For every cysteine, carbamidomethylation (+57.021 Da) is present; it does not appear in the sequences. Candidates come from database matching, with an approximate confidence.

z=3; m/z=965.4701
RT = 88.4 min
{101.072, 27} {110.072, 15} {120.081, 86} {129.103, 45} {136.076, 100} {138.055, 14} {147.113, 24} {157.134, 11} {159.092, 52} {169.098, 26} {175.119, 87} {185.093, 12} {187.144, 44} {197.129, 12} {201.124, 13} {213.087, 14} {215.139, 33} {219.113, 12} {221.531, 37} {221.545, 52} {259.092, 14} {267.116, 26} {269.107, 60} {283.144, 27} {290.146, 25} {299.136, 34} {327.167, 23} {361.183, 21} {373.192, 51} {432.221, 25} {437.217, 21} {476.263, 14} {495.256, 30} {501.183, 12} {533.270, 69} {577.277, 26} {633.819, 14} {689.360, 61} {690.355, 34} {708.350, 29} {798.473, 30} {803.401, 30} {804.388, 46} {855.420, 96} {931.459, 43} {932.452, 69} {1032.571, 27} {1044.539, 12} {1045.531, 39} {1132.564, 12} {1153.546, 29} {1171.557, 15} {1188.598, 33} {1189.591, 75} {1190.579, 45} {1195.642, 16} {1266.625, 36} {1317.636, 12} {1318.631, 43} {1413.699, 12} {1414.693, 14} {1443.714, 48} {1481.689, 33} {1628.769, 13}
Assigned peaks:
m/z 175.119: y1
m/z 290.146: y2
m/z 361.183: y3
m/z 432.221: y4
m/z 533.270: y5
m/z 689.360: y7
m/z 804.388: y8
m/z 932.452: y9
m/z 1045.531: y10
m/z 1132.564: y11
m/z 1189.591: y12
m/z 1318.631: y13
m/z 1481.689: y14
m/z 1628.769: y15
m/z 269.107: b2
m/z 708.350: b7
m/z 855.420: b8
m/z 1153.546: b11
m/z 577.277: b11^2+
m/z 1266.625: b12
m/z 633.819: b12^2+
m/z 1413.699: b13
m/z 169.098: int PA
m/z 185.093: int PS
m/z 201.124: int LS
m/z 219.113: int AF
m/z 299.136: int PSN
m/z 101.072: imm(Q)
m/z 110.072: imm(H)
m/z 120.081: imm(F)
m/z 136.076: imm(Y)
m/z 1414.693: b13 M+1
Shortlist:
1) MHPALSAFPSNIFYEGSLQN(deam)GVTAADR, 85%
Mods: deamidation on N20; Chemical formula: C128H192N34O41S; Explained intensity: 58%; Bond coverage: 18 of 26; Measured neutral mass: 2893.388 Da; Stretches of unproven order: M1-H2, P3-A7, P9-N11, G21-V22

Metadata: Organism(s): Homo sapiens. The sample: material: kidney tissue; method: LC-MS/MS, Q Exactive HF. Protein digestion was performed with trypsin. For these spectra the fragmentation method was HCD.